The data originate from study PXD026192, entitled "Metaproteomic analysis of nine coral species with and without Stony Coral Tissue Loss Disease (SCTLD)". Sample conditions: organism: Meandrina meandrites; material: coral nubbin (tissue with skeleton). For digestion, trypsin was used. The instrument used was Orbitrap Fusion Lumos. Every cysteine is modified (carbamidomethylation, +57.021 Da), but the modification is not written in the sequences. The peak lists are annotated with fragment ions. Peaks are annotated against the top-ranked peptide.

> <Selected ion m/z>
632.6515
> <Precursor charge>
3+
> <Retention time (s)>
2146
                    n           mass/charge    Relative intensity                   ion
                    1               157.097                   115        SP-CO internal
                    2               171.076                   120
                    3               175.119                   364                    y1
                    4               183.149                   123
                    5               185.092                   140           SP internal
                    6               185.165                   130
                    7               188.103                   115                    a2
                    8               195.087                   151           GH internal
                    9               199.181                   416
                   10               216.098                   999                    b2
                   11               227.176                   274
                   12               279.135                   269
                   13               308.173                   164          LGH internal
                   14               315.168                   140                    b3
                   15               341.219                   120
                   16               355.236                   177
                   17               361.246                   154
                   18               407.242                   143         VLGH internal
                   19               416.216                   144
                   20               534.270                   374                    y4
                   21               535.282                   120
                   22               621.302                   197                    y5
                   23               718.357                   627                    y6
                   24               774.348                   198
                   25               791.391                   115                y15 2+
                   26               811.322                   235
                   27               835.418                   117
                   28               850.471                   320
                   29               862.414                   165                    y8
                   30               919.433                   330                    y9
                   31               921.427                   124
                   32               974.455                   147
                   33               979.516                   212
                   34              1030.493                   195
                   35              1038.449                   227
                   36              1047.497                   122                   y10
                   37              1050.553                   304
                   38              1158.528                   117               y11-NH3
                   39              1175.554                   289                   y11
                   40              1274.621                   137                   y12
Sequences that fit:
  TNVLGHVQQGGSPSPFDR (0.99)
Formula: C81H126N26O27; Precursor mass error: +2.2 ppm; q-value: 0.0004; Residues the ladder does not order: T1-N2, L4-H6, G11-S12, P15-D17
Looks chimeric with: TNAENEFVTIK [z=2] - y3 at 361.25 | y7 at 850.47 | y8 at 979.52 | y9 at 1050.55